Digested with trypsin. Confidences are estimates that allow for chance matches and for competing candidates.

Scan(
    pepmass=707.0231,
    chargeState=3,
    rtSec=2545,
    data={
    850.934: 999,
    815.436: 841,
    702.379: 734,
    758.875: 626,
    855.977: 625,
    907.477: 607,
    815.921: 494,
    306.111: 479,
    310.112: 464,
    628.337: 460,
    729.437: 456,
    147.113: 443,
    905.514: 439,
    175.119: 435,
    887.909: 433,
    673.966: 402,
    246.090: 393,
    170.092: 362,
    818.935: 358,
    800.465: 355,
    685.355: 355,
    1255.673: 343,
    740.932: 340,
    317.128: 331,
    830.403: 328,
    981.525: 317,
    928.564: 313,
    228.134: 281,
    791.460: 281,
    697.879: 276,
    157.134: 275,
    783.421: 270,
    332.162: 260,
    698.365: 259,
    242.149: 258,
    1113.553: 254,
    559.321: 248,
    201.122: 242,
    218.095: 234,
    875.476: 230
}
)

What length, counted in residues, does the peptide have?
20 residues long.

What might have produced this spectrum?
ASM(ox)LAIM(ox)NPDDKAGLEAALR
P(correct): 99%

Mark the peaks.
175.119 y1; 242.149 AGL internal; 306.111 b3; 332.162 M(ox)LA internal; 559.321 y5; 628.337 y12²⁺; 685.355 y13²⁺; 758.875 y14²⁺; 800.465 y8; 818.935 y16-CH4SO²⁺; 850.934 y16²⁺; 875.476 y17-CH4SO²⁺; 907.477 y17²⁺; 928.564 y9; 1255.673 y12

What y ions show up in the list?
y1, y5, y8, y9, y12, y13, y14, y16 and y17.